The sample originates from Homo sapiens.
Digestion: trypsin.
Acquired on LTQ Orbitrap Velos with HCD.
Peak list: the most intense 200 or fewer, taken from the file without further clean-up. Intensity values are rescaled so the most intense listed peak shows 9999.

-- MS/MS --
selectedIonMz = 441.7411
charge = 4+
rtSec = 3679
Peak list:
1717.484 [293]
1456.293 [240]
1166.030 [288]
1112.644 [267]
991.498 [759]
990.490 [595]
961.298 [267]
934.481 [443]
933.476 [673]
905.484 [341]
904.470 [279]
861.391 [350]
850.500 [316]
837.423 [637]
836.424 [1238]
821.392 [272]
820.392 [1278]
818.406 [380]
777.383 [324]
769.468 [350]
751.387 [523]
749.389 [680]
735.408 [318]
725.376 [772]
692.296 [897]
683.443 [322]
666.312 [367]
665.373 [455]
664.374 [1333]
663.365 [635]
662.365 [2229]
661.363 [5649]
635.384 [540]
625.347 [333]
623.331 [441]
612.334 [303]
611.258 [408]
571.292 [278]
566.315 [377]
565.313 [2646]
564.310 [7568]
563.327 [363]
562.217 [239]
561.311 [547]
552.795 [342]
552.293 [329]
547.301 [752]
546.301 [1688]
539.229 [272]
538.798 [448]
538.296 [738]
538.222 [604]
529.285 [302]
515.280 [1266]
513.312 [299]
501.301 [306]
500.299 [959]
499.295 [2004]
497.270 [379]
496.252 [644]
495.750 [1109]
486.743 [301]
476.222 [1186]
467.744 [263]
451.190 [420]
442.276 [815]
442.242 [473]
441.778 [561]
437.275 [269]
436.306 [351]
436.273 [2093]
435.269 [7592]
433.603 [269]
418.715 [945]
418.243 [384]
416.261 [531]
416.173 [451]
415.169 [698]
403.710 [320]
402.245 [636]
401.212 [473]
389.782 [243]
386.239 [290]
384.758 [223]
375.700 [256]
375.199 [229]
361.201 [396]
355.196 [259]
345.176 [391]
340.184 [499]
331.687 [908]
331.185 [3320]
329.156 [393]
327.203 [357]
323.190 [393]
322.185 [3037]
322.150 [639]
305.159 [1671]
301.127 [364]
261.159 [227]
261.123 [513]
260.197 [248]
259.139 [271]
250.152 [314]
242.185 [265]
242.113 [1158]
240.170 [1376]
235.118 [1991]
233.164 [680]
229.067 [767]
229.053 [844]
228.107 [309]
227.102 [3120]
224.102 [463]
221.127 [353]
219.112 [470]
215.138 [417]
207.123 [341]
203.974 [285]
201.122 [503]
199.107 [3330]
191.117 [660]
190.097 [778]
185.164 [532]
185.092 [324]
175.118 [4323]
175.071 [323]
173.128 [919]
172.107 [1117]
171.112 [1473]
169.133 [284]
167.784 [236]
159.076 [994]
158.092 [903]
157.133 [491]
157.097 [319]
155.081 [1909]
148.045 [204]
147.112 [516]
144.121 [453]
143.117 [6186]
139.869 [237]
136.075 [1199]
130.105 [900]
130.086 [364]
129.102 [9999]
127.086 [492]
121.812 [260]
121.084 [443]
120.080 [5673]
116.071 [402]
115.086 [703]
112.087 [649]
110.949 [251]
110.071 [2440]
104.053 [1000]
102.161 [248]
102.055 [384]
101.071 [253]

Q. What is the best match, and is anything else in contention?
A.
1. GIKSEPHSPGIPEIFR: 99%

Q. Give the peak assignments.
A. immonium E = 102.055 | immonium H = 110.071 | immonium R-NH3 = 112.087 | immonium F = 120.080 | immonium F 13C = 121.084 | PG-CO internal = 127.086 | a2 = 143.117 | a2 13C = 144.121 | PG internal = 155.081 | SP-CO internal = 157.097 | y1-NH3 = 158.092 | b2 = 171.112 | y1 = 175.118 | SP internal = 185.092 | EP-CO internal = 199.107 | PH-CO internal = 207.123 | SPG-H2O internal = 224.102 | EP internal = 227.102 | EP internal 13C = 228.107 | IF-CO internal = 233.164 | PH internal = 235.118 | SPG internal = 242.113 | IK internal = 242.185 | IF internal = 261.159 | y2-NH3 = 305.159 | PHS internal = 322.150 | y2 = 322.185 | y2 13C = 323.190 | y5^2 = 331.185 | y5^2 13C = 331.687 | IPE internal = 340.184 | KSE internal = 345.176 | SPGI internal = 355.196 | b7^2 = 375.199 | b4 = 386.239 | y3-NH3 = 418.243 | b8^2 = 418.715 | y3 = 435.269 | y3 13C = 436.273 | y3 13C2 = 437.275 | SEPH internal = 451.190 | PHSPG internal = 476.222 | b10-H2O^2 = 486.743 | b10^2 = 495.750 | b10^2 13C = 496.252 | b5-H2O = 497.270 | b5 = 515.280 | y4-H2O = 546.301 | y4-H2O 13C = 547.301 | b11^2 = 552.293 | b11^2 13C = 552.795 | y4 = 564.310 | y4 13C = 565.313 | y4 13C2 = 566.315 | b6 = 612.334 | y5 = 661.363 | y5 13C = 662.365 | y5 13C2 = 663.365 | b7 = 749.389 | b8-H2O = 818.406 | b8 = 836.424 | b8 13C = 837.423 | a9 = 905.484 | b9 = 933.476 | b9 13C = 934.481 | b10 = 990.490

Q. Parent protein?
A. Zinc finger protein 280C (ZNF280C, Q8ND82), residues 73 to 88.

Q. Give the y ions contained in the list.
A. y1, y2, y3, y4 and y5.

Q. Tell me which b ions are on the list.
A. b2, b4, b5, b6, b7, b8, b9, b10 and b11.

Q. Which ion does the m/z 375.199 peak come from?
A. The signal at m/z 375.199 is annotated b7^2: the first 7 residues (GIKSEPH), charge 2+.